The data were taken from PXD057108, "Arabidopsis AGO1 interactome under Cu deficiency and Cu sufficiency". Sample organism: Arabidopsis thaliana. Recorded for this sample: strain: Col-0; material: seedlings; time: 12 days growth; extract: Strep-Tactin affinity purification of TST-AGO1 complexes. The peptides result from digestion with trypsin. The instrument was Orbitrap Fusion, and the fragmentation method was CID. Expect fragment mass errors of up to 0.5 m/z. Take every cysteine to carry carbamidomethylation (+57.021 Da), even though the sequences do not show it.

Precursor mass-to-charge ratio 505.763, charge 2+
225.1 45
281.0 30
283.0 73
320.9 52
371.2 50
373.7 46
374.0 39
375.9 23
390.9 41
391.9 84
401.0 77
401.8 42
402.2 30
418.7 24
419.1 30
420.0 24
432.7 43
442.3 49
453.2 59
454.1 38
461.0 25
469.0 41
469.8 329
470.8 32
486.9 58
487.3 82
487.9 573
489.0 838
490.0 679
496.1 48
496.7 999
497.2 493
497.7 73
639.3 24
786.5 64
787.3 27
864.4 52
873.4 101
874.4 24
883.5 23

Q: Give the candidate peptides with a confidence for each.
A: HSFANHGIK
Confidence: 0.99
Alternatives: -

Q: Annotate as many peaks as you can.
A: 225.1 is b2, 496.7 is precursor-H2O 2+, 639.3 is y6, 786.5 is y7, 787.3 is y7 iso1, 864.4 is b8, 873.4 is y8, 874.4 is y8 iso1

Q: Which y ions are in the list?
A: y6, y7 and y8.